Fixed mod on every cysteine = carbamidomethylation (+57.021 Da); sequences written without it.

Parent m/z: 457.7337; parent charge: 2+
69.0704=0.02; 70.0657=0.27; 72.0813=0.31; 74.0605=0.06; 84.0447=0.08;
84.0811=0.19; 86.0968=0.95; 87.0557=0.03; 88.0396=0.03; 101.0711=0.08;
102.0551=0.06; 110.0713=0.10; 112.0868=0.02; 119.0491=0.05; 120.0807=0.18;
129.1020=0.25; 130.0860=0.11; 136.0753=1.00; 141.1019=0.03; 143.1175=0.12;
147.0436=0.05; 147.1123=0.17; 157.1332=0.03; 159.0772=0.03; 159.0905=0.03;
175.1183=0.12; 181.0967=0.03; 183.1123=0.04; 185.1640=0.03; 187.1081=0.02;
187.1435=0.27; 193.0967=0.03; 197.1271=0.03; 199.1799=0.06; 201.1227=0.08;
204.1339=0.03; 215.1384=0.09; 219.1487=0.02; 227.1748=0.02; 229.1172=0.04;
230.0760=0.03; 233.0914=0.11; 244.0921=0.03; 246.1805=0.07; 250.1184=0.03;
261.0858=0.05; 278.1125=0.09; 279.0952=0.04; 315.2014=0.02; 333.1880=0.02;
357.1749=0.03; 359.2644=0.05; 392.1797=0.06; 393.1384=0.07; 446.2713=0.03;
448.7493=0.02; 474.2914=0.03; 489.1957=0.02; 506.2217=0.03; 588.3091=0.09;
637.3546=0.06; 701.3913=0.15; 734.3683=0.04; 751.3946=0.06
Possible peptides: {"YNYDLVK": 0.99}
Modified residues: none; Formula: C43H63N9O13; Monoisotopic mass: 913.4545 Da; Precursor error: -1.8 ppm; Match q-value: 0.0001; Protein match: Prenylcysteine lyase domain-containing protein (PTTT1_LOCUS25448, A0A8J9SMX8); Order not shown by the fragments: none
Peak annotations:
147.1123 y1 +K
246.1805 y2 +V
359.2644 y3 +L
474.2914 y4 +D
637.3546 y5 +Y
751.3946 y6 +N
278.1125 b2 +YN
129.1020 y1-H2O
130.0860 y1-NH3
734.3683 y6-NH3
261.0858 b2-NH3
250.1184 a2
201.1227 int. DL-CO
229.1172 int. DL
279.0952 int. YD
392.1797 int. YDL
393.1384 int. NYD
506.2217 int. NYDL
72.0813 V immonium
84.0811 K-NH3 immonium
86.0968 L/I immonium
87.0557 N immonium
88.0396 D immonium
136.0753 Y immonium

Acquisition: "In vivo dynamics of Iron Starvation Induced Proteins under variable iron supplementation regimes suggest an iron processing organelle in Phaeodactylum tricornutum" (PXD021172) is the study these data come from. The specimen is from Phaeodactylum tricornutum. The study follows the in vivo localisation of fluorescently tagged iron starvation induced proteins in the diatom Phaeodactylum tricornutum under different iron sources and iron status. A global proteomic analysis compared iron-deficient cells with iron-deficient cells exposed to the siderophore-analogue gallium-desferrichrome (Ga(III)-DFCH) to identify cellular responses to siderophores. The enzyme used for digestion was trypsin. The mass spectrometer was Q Exactive Plus.